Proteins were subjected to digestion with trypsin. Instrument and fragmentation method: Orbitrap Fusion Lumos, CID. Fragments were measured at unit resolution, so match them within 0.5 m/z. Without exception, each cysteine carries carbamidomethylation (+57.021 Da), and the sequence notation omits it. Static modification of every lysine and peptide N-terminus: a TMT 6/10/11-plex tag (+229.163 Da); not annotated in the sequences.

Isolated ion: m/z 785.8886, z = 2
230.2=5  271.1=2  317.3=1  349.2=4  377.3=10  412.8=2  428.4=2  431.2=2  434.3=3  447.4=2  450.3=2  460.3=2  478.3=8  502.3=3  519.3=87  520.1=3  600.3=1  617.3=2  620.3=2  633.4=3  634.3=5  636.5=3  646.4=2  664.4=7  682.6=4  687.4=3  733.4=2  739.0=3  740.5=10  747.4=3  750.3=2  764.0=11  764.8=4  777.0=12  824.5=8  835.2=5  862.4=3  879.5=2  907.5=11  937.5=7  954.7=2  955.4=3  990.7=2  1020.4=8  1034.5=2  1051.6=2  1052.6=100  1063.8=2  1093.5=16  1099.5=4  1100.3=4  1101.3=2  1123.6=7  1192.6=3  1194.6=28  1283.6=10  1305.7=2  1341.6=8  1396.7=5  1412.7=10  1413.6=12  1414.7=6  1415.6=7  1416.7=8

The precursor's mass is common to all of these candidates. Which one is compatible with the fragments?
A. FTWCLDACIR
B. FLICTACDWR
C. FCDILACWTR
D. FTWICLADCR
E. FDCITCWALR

Result: A, FTWCLDACIR. Matching the b and y ions to the spectrum gives 16 for A, 4 for B, 5 for C, 12 for D and 5 for E.

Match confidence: 99%
Peak assignments: 519.3 y4, 634.3 y5 +D, 747.4 y6 +L, 907.5 y7 +C, 1093.5 y8 +W, 1194.6 y9 +T, 377.3 b1 +F, 478.3 b2 +T, 664.4 b3 +W, 824.5 b4 +C, 937.5 b5 +L, 1052.6 b6 +D, 1123.6 b7 +A, 1283.6 b8 +C, 1396.7 b9 +I, 502.3 y4-NH3, 646.4 b3-H2O, 349.2 a1, 450.3 a2, 636.5 a3, 777.0 precursor-H2O++, 520.1 y4 isotope